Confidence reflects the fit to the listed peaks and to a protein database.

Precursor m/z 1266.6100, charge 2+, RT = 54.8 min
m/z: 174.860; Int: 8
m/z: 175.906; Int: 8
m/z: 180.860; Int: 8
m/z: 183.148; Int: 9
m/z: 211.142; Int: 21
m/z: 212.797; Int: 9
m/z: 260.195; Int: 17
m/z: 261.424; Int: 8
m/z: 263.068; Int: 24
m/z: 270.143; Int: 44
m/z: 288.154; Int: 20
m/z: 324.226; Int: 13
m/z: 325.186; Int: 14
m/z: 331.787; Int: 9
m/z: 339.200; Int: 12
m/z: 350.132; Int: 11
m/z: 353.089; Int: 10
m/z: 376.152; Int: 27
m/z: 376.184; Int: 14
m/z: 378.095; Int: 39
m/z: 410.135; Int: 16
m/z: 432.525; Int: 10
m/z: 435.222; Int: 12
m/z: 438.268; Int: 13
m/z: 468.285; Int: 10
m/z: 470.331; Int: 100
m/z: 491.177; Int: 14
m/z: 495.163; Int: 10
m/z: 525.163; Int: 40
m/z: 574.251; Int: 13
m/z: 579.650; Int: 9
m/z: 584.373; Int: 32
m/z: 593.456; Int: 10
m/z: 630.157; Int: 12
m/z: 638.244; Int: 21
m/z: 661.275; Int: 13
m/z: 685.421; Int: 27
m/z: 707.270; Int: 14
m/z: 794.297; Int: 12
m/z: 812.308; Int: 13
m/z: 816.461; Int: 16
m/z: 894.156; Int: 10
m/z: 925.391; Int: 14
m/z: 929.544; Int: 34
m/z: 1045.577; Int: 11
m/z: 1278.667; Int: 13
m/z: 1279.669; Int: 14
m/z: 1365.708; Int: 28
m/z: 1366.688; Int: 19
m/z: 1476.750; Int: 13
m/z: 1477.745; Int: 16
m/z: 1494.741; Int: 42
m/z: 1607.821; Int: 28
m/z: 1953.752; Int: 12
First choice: SSIFDM[+15.9949]DLIESSFDLMTNPLLK, confident
Molecular formula: C112H178N24O38S2; Error: -4.8 ppm; Matched intensity: 72%; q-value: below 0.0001; Protein: Vacuolar membrane protease (Fjoh_0871, A5FLL2); Species: Flavobacterium johnsoniae; Precursor neutral mass: 2531.205 Da
What each peak is: 183.148 internal PL-CO | 211.142 internal PL | 260.195 y2 | 263.068 internal DM[+15.9949] | 270.143 b3-H2O | 288.154 b3 | 324.226 internal PLL | 325.186 internal NPL | 350.132 internal SFD | 376.152 internal M[+15.9949]DL | 376.184 internal IFD | 378.095 internal DM[+15.9949]D | 410.135 internal FDM[+15.9949] | 435.222 b4 | 438.268 internal NPLL | 470.331 y4 | 491.177 internal DM[+15.9949]DL | 525.163 internal FDM[+15.9949]D | 584.373 y5 | 685.421 y6 | 794.297 b7-H2O | 812.308 b7 | 816.461 y7 | 925.391 b8 | 929.544 y8 | 1278.667 y11 | 1279.669 y11 isotope | 1365.708 y12 | 1494.741 y13 | 1607.821 y14

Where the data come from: Sample species: Flavobacterium johnsoniae UW101. Sample details: strain: UW101; material: soluble fraction; extract: SDS-PAGE gel bands, trypsin digest. Proteins were subjected to digestion with trypsin. Instrument for these spectra: Orbitrap Fusion Lumos.